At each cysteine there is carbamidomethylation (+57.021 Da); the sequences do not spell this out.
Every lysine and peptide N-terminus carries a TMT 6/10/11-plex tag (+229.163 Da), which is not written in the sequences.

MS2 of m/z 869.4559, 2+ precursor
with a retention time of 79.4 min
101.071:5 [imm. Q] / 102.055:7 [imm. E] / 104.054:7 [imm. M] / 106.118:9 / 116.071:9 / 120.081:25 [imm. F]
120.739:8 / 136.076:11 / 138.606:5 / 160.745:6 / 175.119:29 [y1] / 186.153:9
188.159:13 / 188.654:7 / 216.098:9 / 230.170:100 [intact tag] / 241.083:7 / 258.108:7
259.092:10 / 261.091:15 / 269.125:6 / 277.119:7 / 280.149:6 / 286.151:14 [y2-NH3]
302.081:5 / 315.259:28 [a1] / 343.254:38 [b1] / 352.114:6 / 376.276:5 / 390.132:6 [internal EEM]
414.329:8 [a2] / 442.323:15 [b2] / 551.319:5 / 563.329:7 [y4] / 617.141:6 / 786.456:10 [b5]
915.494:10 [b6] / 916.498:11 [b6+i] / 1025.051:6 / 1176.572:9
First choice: LVSQEEMEFIQR, 0.99
Molecular formula: C73[13C]4H125N18[15N]O24S; Calculated mass: 1736.8970 Da; Precursor mass error: +0.1 ppm; Backbone bonds with an ion: 6 of 11; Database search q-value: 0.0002; Organism: Homo sapiens; Order not shown by the fragments: S3-E5, M7-E8, F9-Q11

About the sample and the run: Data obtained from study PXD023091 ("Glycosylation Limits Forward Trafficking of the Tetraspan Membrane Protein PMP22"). In terms of species, the sample is from Homo sapiens. The sample was digested using trypsin. Fragmented using HCD.